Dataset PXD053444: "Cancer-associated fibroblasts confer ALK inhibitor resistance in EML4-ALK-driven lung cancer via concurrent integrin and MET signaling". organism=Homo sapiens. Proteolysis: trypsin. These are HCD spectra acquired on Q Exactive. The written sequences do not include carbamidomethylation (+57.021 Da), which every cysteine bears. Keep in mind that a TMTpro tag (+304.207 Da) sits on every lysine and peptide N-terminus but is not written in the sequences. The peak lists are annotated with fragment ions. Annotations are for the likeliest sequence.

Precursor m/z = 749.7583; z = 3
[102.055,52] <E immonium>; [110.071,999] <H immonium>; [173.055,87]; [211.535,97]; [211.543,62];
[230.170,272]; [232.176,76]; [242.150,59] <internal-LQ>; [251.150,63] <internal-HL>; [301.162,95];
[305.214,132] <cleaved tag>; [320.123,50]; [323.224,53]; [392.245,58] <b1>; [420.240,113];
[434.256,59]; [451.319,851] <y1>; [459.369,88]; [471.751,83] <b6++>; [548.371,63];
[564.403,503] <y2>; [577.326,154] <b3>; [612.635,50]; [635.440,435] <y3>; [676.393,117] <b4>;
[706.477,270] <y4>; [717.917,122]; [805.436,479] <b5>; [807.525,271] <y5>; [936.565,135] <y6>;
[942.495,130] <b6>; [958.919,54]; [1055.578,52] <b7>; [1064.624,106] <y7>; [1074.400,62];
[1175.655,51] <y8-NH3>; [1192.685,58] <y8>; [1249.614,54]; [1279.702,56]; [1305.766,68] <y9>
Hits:
1. SGQVEHLQQETAALK - 0.99
Calculated monoisotopic mass: 2246.2516 Da; Matched intensity: 77%; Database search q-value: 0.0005; Source protein: Golgin subfamily A member 3 (GOLGA3, Q08378); Location: 821-835; Neutral mass: 2246.253 Da; Residues whose order the peaks leave open: G2-Q3